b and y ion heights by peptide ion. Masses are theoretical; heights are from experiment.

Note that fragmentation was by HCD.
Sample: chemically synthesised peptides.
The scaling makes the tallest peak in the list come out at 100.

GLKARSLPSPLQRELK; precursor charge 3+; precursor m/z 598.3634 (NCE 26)
```text
(147.113 35) y1
(171.113 19) b2
(260.197 41) y2
(363.735 15) b7 2+
(412.261 17) b8 2+
(442.272 74) y7 2+
(455.777 35) b9 2+
(504.303 10) b10 2+
(534.314 36) y9 2+
(545.341 4) y4
(560.846 11) b11 2+
(712.423 4) y12 2+
(726.462 35) b7
(747.941 30) y13 2+
(767.447 100) b14 2+
(786.483 8) y6
(811.989 29) y14 2+
(823.989 46) b15 2+
(883.536 42) y7
(910.547 21) b9
(970.568 12) y8
(1067.621 14) y9
```

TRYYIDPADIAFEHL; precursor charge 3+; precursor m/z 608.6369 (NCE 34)
```text
(132.102 7) y1
(258.156 5) b2
(269.161 47) y2
(398.203 12) y3
(406.701 5) b6 2+
(421.219 5) b3
(455.227 4) b7 2+
(506.759 6) y9 2+
(545.272 19) y4
(548.259 2) b9 2+
(584.283 25) b4
(616.309 32) y5
(697.367 18) b5
(729.393 9) y6
(812.394 100) b6
(844.420 20) y7
(915.457 7) y8
(980.484 2) b8
(1012.510 4) y9
(1095.510 25) b9
```

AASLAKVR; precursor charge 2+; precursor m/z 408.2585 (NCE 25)
```text
(143.081 17) b2
(175.119 18) y1
(230.114 22) b3
(274.187 6) y2
(293.705 16) y5 2+
(337.221 100) y6 2+
(372.740 47) y7 2+
(402.282 20) y3
(473.319 67) y4
(586.404 25) y5
(673.436 72) y6
```

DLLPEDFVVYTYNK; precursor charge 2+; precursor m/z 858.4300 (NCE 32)
```text
(147.113 6) y1
(229.118 100) b2
(261.156 19) y2
(342.202 7) b3
(424.219 15) y3
(525.267 28) y4
(687.832 33) y11 2+
(688.330 59) y5
(744.374 4) y12 2+
(787.398 38) y6
(830.393 1) b7
(886.467 18) y7
(929.461 1) b8
(1033.535 13) y8
(1148.562 25) y9
(1277.605 16) y10
(1374.658 54) y11
(1487.742 2) y12
```

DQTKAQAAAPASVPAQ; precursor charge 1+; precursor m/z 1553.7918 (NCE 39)
```text
(147.076 35) y1
(218.114 29) y2
(244.093 100) b2
(315.166 88) y3
(345.140 47) b3
(473.235 13) b4
(544.273 70) b5
(672.331 20) b6
(743.368 12) b7
(814.405 10) b8
(885.442 9) b9
```

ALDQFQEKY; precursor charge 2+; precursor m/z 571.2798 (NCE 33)
```text
(182.081 21) y1
(185.128 71) b2
(284.142 1) y4 2+
(300.155 22) b3
(310.176 53) y2
(421.706 1) y6 2+
(428.214 8) b4
(439.219 28) y3
(479.219 2) y7 2+
(535.761 3) y8 2+
(567.277 21) y4
(575.282 6) b5
(703.341 2) b6
(714.346 46) y5
(832.384 3) b7
(842.404 22) y6
(957.431 100) y7
(1070.515 6) y8
```